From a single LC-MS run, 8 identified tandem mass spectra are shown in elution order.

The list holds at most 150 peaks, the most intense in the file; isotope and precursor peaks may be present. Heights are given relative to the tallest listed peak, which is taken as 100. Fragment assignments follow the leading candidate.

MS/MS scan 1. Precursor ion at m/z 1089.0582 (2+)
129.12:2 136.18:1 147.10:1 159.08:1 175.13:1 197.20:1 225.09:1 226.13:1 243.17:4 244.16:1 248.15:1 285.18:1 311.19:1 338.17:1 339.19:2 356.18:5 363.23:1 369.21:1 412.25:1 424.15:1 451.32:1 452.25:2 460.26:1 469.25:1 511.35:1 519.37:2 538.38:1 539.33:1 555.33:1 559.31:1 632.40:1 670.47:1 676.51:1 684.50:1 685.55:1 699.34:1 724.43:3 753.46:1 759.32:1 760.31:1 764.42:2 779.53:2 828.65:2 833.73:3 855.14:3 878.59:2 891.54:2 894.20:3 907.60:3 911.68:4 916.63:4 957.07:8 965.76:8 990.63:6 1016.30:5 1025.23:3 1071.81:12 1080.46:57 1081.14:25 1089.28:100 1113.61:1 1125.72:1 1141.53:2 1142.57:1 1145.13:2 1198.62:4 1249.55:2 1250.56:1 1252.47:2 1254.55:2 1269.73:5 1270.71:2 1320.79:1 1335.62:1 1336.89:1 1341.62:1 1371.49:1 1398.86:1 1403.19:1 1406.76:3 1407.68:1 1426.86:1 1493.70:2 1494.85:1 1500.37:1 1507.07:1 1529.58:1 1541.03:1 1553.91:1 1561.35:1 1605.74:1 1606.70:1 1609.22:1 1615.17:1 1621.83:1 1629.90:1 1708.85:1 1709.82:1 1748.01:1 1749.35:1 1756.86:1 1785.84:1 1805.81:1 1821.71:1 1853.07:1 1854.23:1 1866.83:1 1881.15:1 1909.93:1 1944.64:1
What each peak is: 519.37 (y4) | 632.40 (y5) | 779.53 (y6) | 907.60 (y7) | 1198.62 (y9) | 1269.73 (y10) | 1406.76 (y11) | 1493.70 (y12) | 855.14 (y14^2) | 911.68 (y15^2) | 1025.23 (y17^2) | 243.17 (b2) | 356.18 (b3) | 469.25 (b4) | 1142.57 (b10) | 1270.71 (b11) | 965.76 (b16^2) | 129.12 (y1-H2O) | 226.13 (b2-NH3) | 338.17 (b3-H2O) | 339.19 (b3-NH3) | 452.25 (b4-NH3) | 753.46 (b7-H2O) | 891.54 (b8-NH3) | 1125.72 (b10-NH3) | 1080.46 (precursor-H2O^2) | 1407.68 (y11 isotope) | 1494.85 (y12 isotope)
Proposed sequence: QNLLSQSHAYQQFLRDTK
Estimated confidence: 0.99
Other candidates: none
Modified residues: none
Elemental formula: C95H149N29O30

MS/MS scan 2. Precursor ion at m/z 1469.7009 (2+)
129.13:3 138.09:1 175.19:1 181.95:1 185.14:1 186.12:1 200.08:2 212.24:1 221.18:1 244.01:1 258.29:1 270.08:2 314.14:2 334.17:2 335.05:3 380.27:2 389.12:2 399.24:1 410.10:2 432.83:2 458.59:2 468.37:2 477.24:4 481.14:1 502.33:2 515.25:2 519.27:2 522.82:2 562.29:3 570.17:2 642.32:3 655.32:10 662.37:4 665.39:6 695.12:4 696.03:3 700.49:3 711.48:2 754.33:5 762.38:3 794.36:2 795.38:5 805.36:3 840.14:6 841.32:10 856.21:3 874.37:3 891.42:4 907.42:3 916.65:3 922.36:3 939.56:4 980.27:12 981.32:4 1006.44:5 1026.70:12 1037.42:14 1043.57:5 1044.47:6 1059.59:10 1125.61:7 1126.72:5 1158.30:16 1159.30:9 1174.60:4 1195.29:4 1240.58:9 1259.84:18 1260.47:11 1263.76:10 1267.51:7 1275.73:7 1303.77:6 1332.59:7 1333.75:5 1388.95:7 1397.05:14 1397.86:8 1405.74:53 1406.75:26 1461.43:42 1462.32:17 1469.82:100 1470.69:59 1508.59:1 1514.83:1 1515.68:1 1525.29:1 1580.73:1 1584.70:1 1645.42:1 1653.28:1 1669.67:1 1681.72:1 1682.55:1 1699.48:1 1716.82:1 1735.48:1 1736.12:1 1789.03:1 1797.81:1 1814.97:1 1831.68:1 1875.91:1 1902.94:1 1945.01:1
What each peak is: 389.12 (y3) | 655.32 (y5) | 754.33 (y6) | 841.32 (y7) | 1026.70 (y9) | 1125.61 (y10) | 1240.58 (y11) | 1405.74 (y24^2) | 662.37 (b5) | 922.36 (b7) | 1037.42 (b8) | 907.42 (b15^2) | 1275.73 (b22^2) | 129.13 (y1-H2O) | 515.25 (b4-H2O) | 1681.72 (b14-NH3) | 1126.72 (y10 isotope) | 1682.55 (b14-NH3 isotope)
Proposed sequence: QFRTEMEDLMSSKDDVGKSVHELEK
Estimated confidence: 0.99
Other candidates: none
Modified residues: none
Elemental formula: C123H200N34O45S2

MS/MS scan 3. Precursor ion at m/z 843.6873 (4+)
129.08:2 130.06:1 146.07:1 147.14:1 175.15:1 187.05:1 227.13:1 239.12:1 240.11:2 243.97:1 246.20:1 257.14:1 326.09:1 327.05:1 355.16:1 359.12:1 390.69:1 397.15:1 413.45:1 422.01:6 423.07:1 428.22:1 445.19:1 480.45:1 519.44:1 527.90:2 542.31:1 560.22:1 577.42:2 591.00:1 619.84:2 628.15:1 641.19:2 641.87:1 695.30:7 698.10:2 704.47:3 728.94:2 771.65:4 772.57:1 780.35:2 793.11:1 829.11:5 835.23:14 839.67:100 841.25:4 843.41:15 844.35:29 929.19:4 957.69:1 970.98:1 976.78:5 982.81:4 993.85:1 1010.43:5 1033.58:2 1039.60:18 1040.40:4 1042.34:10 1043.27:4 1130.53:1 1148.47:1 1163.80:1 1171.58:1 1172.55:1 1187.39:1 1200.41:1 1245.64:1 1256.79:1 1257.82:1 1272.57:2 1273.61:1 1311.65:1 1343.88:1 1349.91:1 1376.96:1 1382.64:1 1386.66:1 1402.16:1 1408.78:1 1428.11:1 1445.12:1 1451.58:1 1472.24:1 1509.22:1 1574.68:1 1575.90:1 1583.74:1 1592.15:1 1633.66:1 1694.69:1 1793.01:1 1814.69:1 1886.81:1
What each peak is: 422.01 (y8^2) | 577.42 (y11^2) | 829.11 (y15^2) | 929.19 (y17^2) | 1042.34 (y19^2) | 695.30 (y19^3) | 728.94 (y20^3) | 976.78 (y27^3) | 1010.43 (y28^3) | 1039.60 (y29^3) | 704.47 (b7)
Proposed sequence: QQSTGSDRLSQTPESLDFLKVPDQGVAGVRR
Estimated confidence: 0.99
Other candidates: none
Modified residues: none
Elemental formula: C142H235N45O50

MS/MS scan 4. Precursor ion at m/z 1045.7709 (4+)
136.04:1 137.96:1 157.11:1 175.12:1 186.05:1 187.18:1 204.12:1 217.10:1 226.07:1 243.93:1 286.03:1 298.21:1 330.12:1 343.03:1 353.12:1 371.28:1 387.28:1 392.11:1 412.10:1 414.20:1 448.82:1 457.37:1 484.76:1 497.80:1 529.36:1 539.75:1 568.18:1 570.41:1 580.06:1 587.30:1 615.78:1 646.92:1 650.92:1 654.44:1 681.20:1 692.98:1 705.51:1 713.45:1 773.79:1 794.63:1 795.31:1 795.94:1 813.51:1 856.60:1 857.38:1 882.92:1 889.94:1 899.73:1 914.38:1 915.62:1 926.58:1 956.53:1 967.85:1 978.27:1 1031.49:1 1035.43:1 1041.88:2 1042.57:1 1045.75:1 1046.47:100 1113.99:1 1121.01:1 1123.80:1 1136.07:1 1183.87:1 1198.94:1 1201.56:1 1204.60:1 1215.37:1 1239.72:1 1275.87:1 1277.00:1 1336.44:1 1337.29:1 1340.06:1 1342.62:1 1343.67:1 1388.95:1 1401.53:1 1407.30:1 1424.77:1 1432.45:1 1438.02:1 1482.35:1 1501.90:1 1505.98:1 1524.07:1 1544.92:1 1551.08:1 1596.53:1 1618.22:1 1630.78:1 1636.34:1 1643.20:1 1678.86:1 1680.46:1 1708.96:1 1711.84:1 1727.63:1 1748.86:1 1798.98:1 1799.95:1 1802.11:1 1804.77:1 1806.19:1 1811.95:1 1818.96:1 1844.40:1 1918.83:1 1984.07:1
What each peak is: 175.12 (y1) | 794.63 (y22^3) | 1198.94 (y35^3) | 587.30 (b5) | 813.51 (b7) | 914.38 (b8) | 650.92 (b12^2) | 978.27 (b19^2) | 157.11 (y1-H2O) | 795.31 (b7-H2O)
Proposed sequence: RPVSFPETPFAASPAGADRVPPYRQPSGSFSTPGSATYAR
Estimated confidence: 0.90
Other candidates: none
Modified residues: none
Elemental formula: C187H279N53O57

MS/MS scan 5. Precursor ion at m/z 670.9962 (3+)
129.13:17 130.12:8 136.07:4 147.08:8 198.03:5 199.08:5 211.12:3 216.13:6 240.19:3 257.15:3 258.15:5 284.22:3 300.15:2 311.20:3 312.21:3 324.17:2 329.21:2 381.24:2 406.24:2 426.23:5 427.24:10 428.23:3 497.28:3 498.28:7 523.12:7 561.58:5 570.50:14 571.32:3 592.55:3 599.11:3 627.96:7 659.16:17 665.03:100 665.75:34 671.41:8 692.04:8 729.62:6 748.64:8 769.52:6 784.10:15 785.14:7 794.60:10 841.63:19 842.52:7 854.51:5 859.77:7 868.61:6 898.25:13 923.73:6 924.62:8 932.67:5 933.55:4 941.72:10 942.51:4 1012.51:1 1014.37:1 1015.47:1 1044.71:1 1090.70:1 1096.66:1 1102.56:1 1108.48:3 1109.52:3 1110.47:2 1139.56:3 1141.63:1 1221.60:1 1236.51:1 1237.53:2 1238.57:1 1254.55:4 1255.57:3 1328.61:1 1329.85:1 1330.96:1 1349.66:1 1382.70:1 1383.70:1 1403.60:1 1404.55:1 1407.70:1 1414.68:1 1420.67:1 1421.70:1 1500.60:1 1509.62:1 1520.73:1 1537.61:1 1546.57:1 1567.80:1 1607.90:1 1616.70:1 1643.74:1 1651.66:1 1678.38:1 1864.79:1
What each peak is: 147.08 (y1) | 284.22 (y2) | 199.08 (y3^2) | 498.28 (y4) | 381.24 (y10^3) | 1254.55 (y11) | 1382.70 (y13) | 692.04 (y13^2) | 941.72 (y17^2) | 129.13 (y1-H2O) | 665.03 (precursor-H2O^3) | 1255.57 (y11 isotope) | 1383.70 (y13 isotope)
Proposed sequence: EEELQGALARGDDETLHK
Estimated confidence: 0.90
Other candidates: QSIDALKDWFRDEMQK isolated at M+1 - 0.05
Modified residues: none
Elemental formula: C83H135N25O33

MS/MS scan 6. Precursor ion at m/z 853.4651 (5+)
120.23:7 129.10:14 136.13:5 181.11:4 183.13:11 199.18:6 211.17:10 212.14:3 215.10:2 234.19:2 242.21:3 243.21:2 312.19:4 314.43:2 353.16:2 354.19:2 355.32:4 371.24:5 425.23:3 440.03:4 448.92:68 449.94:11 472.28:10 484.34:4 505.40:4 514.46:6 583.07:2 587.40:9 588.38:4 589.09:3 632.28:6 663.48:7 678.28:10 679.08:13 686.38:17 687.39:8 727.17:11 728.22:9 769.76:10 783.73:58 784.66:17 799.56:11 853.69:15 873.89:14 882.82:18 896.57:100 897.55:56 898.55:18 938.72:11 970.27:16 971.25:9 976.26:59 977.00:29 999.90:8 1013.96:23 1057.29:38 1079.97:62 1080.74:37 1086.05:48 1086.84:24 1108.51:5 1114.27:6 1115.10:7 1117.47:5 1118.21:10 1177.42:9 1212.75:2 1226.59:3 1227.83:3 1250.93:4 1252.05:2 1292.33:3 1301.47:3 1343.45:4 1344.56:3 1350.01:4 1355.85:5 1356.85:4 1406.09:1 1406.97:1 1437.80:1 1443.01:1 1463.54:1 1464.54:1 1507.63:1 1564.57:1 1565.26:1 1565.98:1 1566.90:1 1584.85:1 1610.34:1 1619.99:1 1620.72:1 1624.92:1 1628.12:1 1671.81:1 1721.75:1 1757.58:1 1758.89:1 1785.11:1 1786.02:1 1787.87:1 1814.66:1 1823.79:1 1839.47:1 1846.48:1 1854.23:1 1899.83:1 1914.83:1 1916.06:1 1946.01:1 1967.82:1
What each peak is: 234.19 (y2) | 371.24 (y3) | 472.28 (y4) | 587.40 (y5) | 686.38 (y6) | 896.57 (y8) | 448.92 (y8^2) | 505.40 (y9^2) | 977.00 (y17^2) | 1177.42 (y21^2) | 1250.93 (y22^2) | 1301.47 (y23^2) | 1350.01 (y24^2) | 242.21 (b2) | 355.32 (b3) | 484.34 (b4) | 678.28 (b12^2) | 783.73 (b14^2) | 882.82 (b16^2) | 999.90 (b18^2) | 976.26 (b26^3) | 1013.96 (b27^3) | 1086.05 (b29^3) | 1226.59 (b33^3) | 129.10 (y1-H2O) | 1292.33 (y23-H2O^2) | 799.56 (y7 or b7) | 120.23 (immonium F) | 588.38 (y5 isotope) | 687.39 (y6 isotope) | 897.55 (y8 isotope)
Proposed sequence: KLLEGEESRISLPLPTFSSLNLRETNLESLPLVDTHSK
Estimated confidence: 0.99
Other candidates: none
Modified residues: none
Elemental formula: C188H312N50O62

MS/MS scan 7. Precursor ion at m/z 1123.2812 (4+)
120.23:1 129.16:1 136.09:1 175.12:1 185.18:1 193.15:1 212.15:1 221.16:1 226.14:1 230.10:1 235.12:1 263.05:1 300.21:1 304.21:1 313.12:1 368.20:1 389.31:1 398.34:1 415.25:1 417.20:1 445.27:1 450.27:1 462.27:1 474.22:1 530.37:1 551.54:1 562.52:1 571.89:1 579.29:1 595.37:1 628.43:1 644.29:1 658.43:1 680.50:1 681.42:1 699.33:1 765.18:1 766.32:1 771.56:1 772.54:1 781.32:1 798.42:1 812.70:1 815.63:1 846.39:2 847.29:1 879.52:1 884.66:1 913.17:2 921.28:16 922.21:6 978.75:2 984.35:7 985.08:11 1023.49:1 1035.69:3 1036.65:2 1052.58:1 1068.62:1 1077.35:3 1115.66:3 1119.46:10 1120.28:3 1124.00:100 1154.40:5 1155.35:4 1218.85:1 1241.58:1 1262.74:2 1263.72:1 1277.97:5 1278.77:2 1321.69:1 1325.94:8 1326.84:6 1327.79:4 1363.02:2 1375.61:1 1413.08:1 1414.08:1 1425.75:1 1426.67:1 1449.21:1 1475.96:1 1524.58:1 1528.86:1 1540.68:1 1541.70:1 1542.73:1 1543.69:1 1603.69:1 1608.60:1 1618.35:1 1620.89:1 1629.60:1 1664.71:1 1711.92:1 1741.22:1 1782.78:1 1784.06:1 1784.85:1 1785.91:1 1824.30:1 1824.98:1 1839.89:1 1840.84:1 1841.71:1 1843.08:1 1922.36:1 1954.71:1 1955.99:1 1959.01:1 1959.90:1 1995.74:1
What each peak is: 175.12 (y1) | 304.21 (y2) | 417.20 (y3) | 530.37 (y4) | 658.43 (y5) | 771.56 (y6) | 1035.69 (y8) | 1262.74 (y10) | 765.18 (y12^2) | 815.63 (y13^2) | 921.28 (y15^2) | 1154.40 (y19^2) | 812.70 (y20^3) | 846.39 (y21^3) | 884.66 (y22^3) | 1475.96 (y25^2) | 984.35 (y25^3) | 221.16 (b2) | 571.89 (b9^2) | 1241.58 (b10) | 1425.75 (b12) | 1540.68 (b13) | 193.15 (a2) | 1325.94 (b23^2 or y22^2) | 120.23 (immonium F) | 136.09 (immonium Y) | 772.54 (y6 isotope) | 1036.65 (y8 isotope) | 1263.72 (y10 isotope) | 1426.67 (b12 isotope) | 1541.70 (b13 isotope)
Proposed sequence: GYFDEEMNRVLADPSDDTKGFFDPNTHENLTYLQLLER
Estimated confidence: 0.99
Other candidates: none
Modified residues: none
Elemental formula: C198H293N51O67S

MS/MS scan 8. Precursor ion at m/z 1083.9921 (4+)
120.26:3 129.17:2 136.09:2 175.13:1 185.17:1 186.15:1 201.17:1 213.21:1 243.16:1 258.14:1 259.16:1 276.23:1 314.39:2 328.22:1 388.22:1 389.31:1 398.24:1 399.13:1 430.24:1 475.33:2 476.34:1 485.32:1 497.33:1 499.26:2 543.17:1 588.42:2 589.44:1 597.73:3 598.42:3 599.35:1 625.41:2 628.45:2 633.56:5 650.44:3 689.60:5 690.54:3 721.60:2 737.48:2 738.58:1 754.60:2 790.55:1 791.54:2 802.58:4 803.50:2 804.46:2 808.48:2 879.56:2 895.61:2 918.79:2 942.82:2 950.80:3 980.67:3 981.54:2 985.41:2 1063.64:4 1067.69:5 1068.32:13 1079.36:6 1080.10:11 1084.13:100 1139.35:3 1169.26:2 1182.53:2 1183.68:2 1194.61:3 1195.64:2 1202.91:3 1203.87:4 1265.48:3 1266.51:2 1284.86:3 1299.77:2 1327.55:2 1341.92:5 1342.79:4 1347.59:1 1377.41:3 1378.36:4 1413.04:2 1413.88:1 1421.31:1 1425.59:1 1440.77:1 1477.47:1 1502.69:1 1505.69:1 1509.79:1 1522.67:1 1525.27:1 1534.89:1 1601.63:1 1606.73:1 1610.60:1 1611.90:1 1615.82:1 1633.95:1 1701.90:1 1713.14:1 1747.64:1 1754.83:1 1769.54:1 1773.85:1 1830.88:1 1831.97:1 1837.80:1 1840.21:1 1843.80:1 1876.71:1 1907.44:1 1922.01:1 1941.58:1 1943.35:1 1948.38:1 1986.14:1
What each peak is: 175.13 (y1) | 721.60 (y18^3) | 1139.35 (y19^2) | 1203.87 (y20^2) | 1341.92 (y22^2) | 918.79 (y23^3) | 1413.04 (y24^2) | 942.82 (y24^3) | 1477.47 (y25^2) | 598.42 (b9^2) | 633.56 (b10^2) | 790.55 (b13^2) | 1194.61 (y20-H2O^2) | 243.16 (b2-NH3) | 398.24 (b3-H2O) | 1347.59 (b23-H2O^2) | 388.22 (a3) | 1079.36 (precursor-H2O^4) | 120.26 (immonium F) | 136.09 (immonium Y)
Proposed sequence: QMREMEENFALEAANYEDTIGRLQDEIQNMKEEMAR
Estimated confidence: 0.90
Other candidates: none
Modified residues: none
Elemental formula: C179H286N52O65S4

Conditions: The sample was taken from Mus musculus. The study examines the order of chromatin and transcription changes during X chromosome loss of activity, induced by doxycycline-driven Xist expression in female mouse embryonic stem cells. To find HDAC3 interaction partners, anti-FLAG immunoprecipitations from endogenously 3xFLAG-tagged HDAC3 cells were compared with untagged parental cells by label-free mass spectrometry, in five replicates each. The sample: strain: TX1072 female embryonic stem cell line or derived clone; material: embryonic stem cell nuclear extract; extract: anti-FLAG immunoprecipitation, on-bead digest. The proteins were cleaved with trypsin. Recorded with HCD fragmentation (instrument: Orbitrap Fusion). MS2 resolution: low (0.5 m/z tolerance).